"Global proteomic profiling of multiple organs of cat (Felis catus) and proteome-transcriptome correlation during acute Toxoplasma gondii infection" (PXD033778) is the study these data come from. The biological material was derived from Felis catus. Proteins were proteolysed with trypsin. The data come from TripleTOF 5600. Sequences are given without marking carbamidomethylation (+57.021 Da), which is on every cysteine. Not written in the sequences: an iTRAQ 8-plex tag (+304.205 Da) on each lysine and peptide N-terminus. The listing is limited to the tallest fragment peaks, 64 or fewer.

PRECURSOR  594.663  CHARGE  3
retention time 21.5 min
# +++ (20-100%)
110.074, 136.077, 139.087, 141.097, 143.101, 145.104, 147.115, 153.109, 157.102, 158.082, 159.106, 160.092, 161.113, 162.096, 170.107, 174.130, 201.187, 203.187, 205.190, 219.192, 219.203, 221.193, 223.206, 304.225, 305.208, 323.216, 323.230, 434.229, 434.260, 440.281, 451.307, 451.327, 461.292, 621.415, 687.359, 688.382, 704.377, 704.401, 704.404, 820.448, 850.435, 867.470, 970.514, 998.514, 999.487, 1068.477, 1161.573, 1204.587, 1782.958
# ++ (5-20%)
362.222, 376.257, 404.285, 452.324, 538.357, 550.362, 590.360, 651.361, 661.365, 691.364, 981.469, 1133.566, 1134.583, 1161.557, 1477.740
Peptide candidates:
1. RQDYMYAVK (confidence 95%)
Explained intensity: 26%
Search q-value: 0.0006
Precursor neutral mass: 1780.967 Da
Fragment annotation: Y immonium = 136.077, b3 = 704.401, a5 = 970.514, b4 = 867.470, b5 = 998.514, b4++ = 434.229, b6 = 1161.573, y3 = 621.415, b3-NH3 = 687.359, b4-NH3 = 850.435, y1 = 451.327, b5-NH3 = 981.469